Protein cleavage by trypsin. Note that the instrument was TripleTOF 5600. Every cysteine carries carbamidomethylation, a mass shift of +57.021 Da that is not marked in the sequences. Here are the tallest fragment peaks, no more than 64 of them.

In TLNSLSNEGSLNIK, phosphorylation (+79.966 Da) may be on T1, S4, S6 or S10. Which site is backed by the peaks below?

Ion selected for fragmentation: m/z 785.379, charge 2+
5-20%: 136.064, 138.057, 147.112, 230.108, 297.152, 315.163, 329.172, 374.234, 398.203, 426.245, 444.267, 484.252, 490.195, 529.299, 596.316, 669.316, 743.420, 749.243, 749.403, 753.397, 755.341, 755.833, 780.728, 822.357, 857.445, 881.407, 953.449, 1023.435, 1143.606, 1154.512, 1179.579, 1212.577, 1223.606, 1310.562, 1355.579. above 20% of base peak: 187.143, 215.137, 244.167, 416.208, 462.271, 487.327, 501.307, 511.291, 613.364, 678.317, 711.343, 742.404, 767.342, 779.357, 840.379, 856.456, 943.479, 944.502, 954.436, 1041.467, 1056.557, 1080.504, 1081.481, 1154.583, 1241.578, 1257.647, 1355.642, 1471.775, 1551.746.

There is a fit between y6 at 711.343, y7 at 840.379 and y8 at 954.436 and S10, and none between y6 at 711.343, y7 at 840.379 and y8 at 954.436 and S6. The ion evidence from b4 at 416.208, y8 at 954.436 and y9 at 1041.467 matches a modified S10 and not a modification on S4. On the basis of y8 at 954.436, y9 at 1041.467 and y11 at 1241.578, the site that fits is S10, not T1. The position is S10, as in TLNSLSNEGS[Phospho]LNIK.

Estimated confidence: 99%
Fragment ions: 147.112 -> y1, 187.143 -> a2, 215.137 -> b2, 374.234 -> y3, 398.203 -> b4-H2O, 416.208 -> b4, 487.327 -> y4, 511.291 -> b5-H2O, 529.299 -> b5, 613.364 -> y6-H3PO4, 669.316 -> y12-H2O++, 678.317 -> y12++, 711.343 -> y6, 742.404 -> y7-H3PO4, 840.379 -> y7, 856.456 -> y8-H3PO4, 943.479 -> y9-H3PO4, 954.436 -> y8, 1023.435 -> y9-H2O, 1041.467 -> y9, 1056.557 -> y10-H3PO4, 1143.606 -> y11-H3PO4, 1212.577 -> b12-H3PO4, 1241.578 -> y11, 1257.647 -> y12-H3PO4, 1310.562 -> b12, 1355.642 -> y12